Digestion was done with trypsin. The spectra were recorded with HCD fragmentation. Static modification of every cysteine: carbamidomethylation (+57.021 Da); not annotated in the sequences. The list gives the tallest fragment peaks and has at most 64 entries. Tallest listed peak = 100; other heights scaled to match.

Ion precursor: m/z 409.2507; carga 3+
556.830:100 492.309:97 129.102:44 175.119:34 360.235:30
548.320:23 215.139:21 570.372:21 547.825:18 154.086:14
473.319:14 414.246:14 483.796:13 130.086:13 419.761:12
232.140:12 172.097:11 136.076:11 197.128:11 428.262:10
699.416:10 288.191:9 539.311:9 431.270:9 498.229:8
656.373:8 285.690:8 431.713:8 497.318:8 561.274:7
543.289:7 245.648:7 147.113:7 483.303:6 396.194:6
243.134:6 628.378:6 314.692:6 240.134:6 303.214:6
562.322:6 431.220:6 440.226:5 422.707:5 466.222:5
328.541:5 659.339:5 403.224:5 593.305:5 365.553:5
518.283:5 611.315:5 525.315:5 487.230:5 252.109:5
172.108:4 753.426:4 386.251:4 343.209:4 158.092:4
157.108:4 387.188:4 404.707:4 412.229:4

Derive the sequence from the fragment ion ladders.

At charge 3+, a precursor m/z of 409.2507 gives a neutral mass of 1224.730 Da.

y series, C-terminal residue first, counted from water plus a proton (19.018):
y1 175.119: +156.101 = R
y2 232.140: +57.021 = G
y3 360.235: +128.095 = K
y4 473.319: +113.084 = L/I
y5 570.372: +97.053 = P
y6 699.416: +129.044 = E
Remaining mass between the last y ion and MH+: 526.32 = an unassigned stretch

The b ladder begins at 1.007 (a proton) and is read from the N-terminus:
b2 243.134: +242.127 = a mass that would fit E + L/I, or K + N
b? 656.373: +413.239 = an unassigned stretch
b? 753.426: +97.053 = P

Joining the ladders at b 243.134 and y 699.416: 284.19 = a mass that would fit K + R

Together the steps give [242.127 Da][284.19 Da]EPLKGR, with each open stretch written as its mass. Any L could be I.

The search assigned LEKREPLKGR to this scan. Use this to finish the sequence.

LE accounts for the 242.127 gap (calc. 242.127).
KR accounts for the 284.19 gap (calc. 284.196).
Whole peptide: calculated 1224.730 Da, measured 1224.730.

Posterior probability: 99%
Annotation:
  157.11 y1-H2O
  158.09 y1-NH3
  172.11 y3-NH3++
  175.12 y1
  215.14 a2
  232.14 y2
  243.13 b2
  285.69 y5++
  328.54 y8+++
  343.21 y3-NH3
  360.24 y3
  414.25 internal EKR
  428.26 y7++
  473.32 y4
  483.30 y8-H2O++
  483.80 y8-NH3++
  492.31 y8++
  543.29 internal EKRE
  547.83 y9-H2O++
  548.32 y9-NH3++
  556.83 y9++
  570.37 y5
  628.38 a5
  656.37 b5
  699.42 y6
  753.43 b6